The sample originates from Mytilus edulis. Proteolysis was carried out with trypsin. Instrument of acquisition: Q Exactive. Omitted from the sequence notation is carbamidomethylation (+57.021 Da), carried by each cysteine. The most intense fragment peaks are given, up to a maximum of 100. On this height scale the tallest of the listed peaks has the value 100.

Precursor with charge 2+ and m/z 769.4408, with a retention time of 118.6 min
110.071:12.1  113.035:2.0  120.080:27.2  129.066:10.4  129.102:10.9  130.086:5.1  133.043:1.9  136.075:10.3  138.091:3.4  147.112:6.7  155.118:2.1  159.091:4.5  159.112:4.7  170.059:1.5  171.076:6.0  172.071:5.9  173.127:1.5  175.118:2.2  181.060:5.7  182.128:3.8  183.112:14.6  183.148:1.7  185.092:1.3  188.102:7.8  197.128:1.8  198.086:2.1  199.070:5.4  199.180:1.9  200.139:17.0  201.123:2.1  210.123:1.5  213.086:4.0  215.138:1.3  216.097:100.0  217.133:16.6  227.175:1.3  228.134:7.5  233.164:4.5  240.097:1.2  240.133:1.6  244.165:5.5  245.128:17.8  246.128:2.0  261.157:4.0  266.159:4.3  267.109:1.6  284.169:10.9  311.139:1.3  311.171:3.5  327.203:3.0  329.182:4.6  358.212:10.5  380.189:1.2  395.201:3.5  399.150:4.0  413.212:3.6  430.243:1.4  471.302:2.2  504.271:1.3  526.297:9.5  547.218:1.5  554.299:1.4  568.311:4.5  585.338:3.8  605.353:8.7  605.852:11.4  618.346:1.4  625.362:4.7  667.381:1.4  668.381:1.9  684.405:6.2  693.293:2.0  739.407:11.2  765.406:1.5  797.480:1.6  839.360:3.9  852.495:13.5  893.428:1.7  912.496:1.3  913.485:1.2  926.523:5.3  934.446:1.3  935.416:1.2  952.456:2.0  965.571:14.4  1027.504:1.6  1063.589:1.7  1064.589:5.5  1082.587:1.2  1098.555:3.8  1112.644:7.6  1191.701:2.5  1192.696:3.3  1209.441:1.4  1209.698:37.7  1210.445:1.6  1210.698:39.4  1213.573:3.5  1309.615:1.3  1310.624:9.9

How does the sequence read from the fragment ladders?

For precursor m/z 769.4408 and charge 2+: neutral mass 1536.867 Da.

y ladder as read from the C-terminus, with water plus a proton (19.018) as the base:
y1 147.112: +128.094 = K
y2 284.169: +137.057 = H
y3 413.212: +129.043 = E
y4 526.297: +113.085 = L/I
y5 625.362: +99.065 = V
y6 739.407: +114.045 = N
y7 852.495: +113.088 = L/I
y8 965.571: +113.076 = L/I
y9 1112.644: +147.073 = F
y10 1209.698: +97.054 = P
Whole peptide (MH+) minus the last y ion: 328.18 = a gap, not read here

For the b series, read from the N-terminus and start from a proton (1.007):
b2 216.097: +215.090 = possibly N + T, or Q + S (order not shown)
b3 329.182: +113.085 = L/I

Result: <gap 215.090>LPFLLNVLEHK, incomplete where a mass is shown. Leu and Ile weigh the same, so both are written L.

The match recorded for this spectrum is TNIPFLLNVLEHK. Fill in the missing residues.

Gap 215.090 -> TN (215.091)
The peptide's calculated mass is 1536.866 Da.

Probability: 99%
Ion assignments: 110.071: imm(H) | 120.080: imm(F) | 129.102: y1-H2O | 130.086: y1-NH3 | 147.112: y1 | 188.102: a2 | 198.086: b2-H2O | 199.070: b2-NH3 | 199.180: LL-CO internal | 200.139: NI-CO internal | 216.097: b2 | 217.133: PF-CO internal | 227.175: LL internal | 228.134: NI internal | 233.164: FL-CO internal | 245.128: PF internal | 261.157: FL internal | 266.159: y2-H2O | 267.109: EH internal | 284.169: y2 | 311.171: b3-H2O | 327.203: LNV internal | 329.182: b3 | 358.212: IPF internal | 380.189: LEH internal | 395.201: y3-H2O | 413.212: y3 | 526.297: y4 | 585.338: PFLLN internal | 605.353: y10^2+ | 605.852: y10^2+ 13C | 625.362: y5 | 668.381: b6-H2O | 684.405: PFLLNV internal | 739.407: y6 | 852.495: y7 | 965.571: y8 | 1112.644: y9 | 1191.701: y10-H2O | 1192.696: y10-H2O 13C | 1209.698: y10 | 1210.698: y10 13C